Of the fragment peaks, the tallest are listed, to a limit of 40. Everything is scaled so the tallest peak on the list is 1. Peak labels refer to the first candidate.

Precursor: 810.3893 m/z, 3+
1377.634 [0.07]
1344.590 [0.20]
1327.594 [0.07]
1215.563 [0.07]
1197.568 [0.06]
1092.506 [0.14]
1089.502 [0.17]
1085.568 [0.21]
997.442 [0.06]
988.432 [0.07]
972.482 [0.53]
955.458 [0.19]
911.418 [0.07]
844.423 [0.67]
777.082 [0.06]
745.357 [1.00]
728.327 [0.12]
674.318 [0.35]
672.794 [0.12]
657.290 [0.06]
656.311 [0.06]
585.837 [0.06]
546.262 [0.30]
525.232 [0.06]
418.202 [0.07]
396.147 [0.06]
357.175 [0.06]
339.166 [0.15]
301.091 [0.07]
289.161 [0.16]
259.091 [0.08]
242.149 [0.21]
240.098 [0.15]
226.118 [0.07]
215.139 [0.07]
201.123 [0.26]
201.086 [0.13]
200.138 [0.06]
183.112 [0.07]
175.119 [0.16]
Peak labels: 175.12 y1 +R, 289.16 y2 +N, 418.20 y3 +E, 546.26 y4 +Q, 674.32 y5 +Q, 745.36 y6 +A, 844.42 y7 +V, 972.48 y8 +Q, 1085.57 y9 +L, 357.18 b3 +EVQ, 1344.59 b12, 672.79 b12²⁺, 656.31 y5-H2O, 657.29 y5-NH3, 728.33 y6-NH3, 955.46 y8-NH3, 1197.57 y10-NH3, 1092.51 y19-NH3²⁺, 339.17 b3-H2O, 525.23 b5-H2O, 911.42 b8-NH3, 201.12 a2, 201.09 internal EA, 242.15 internal LQ
Sequences that fit:
- EVQADKEQSEAELQVAQQENR - confident, 99%
PTMs: none
Mass error: -0.2 ppm
Backbone bonds with an ion: 10 of 20
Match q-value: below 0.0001
Neutral mass: 2428.146 Da
Order taken from the database: E1-Q3, A4-E12

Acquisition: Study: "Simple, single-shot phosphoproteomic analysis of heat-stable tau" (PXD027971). Species in the dataset: Macaca mulatta and Rattus norvegicus. The sample: material: dorsolateral prefrontal cortex; time: 19.5 years of age; age group: aged, low tau phosphorylation; extract: heat-stable fraction, TiO2 phosphopeptide enrichment. Digestion protease: trypsin. Measured on Q Exactive.